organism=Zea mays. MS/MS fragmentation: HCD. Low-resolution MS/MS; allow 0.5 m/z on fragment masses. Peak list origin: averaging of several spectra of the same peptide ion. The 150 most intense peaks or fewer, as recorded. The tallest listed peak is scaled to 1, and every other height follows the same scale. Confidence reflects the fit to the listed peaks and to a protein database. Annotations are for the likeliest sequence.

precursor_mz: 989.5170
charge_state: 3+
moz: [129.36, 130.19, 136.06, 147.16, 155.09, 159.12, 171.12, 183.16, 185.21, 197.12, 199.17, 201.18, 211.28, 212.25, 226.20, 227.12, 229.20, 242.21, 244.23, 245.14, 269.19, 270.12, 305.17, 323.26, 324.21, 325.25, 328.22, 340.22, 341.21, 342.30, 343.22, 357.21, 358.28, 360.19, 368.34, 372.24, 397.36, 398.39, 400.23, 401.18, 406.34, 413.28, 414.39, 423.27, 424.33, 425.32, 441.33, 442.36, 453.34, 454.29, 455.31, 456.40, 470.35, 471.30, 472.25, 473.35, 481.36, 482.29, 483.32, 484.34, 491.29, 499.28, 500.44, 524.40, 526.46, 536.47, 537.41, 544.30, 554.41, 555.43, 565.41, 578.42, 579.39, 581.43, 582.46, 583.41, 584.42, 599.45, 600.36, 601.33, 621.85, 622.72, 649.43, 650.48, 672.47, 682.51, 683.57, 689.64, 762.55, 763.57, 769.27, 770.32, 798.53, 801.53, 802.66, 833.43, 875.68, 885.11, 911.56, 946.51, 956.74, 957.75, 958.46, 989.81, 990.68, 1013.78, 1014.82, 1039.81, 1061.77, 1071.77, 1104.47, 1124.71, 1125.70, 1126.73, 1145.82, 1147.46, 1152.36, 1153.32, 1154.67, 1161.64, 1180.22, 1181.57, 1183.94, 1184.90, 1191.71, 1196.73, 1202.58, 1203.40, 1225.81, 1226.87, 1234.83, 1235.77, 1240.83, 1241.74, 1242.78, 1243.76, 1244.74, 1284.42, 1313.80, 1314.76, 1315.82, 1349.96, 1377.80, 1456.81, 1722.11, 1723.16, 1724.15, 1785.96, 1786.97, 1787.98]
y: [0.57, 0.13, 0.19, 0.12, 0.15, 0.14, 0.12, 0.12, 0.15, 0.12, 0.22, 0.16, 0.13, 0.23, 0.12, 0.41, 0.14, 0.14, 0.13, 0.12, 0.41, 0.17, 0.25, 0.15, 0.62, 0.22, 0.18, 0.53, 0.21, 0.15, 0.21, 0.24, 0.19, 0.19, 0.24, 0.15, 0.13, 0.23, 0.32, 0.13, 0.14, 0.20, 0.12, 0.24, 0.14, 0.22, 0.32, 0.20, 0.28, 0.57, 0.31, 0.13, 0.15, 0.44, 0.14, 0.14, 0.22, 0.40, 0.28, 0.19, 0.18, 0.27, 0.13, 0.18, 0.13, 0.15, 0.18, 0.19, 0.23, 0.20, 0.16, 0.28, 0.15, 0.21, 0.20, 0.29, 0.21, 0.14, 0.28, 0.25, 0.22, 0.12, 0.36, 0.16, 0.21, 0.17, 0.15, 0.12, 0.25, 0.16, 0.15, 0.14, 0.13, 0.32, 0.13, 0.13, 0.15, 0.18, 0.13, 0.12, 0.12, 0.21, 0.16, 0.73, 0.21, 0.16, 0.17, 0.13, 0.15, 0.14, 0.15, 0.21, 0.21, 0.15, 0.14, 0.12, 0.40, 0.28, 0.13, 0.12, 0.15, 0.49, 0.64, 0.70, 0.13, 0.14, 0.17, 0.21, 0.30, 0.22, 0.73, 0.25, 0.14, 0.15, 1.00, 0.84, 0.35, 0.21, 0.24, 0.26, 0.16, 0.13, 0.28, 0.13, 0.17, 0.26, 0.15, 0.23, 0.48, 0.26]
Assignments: 147.16 y1, 155.09 b2, 159.12 imm(W), 269.19 b3, 305.17 y3, 372.24 a4, 400.23 b4, 471.30 a5, 482.29 b5-NH3, 491.29 y4, 499.28 b5, 578.42 y5, 579.39 y5 M+1, 600.36 b6, 649.43 y6, 650.48 y6 M+1, 762.55 y7, 763.57 y7 M+1, 875.68 y8, 1014.82 y19(2+), 1183.94 y22(2+), 1234.83 y23(2+), 1243.76 y12, 1244.74 y12 M+1, 1284.42 y24(2+), 1314.76 y13, 1315.82 y13 M+1, 1349.96 y25(2+), 1786.97 y17, 1787.98 y17 M+1
Candidates:
1) GPNMVTPEILKPDM[+15.9949]IAPGVN[+0.9840]ILASWTGK	99%
PTMs: oxidation on M14 and deamidation on N20
Chemical formula: C133H216N32O40S2
Calculated monoisotopic mass: 2965.5293 Da
Matched intensity: 26%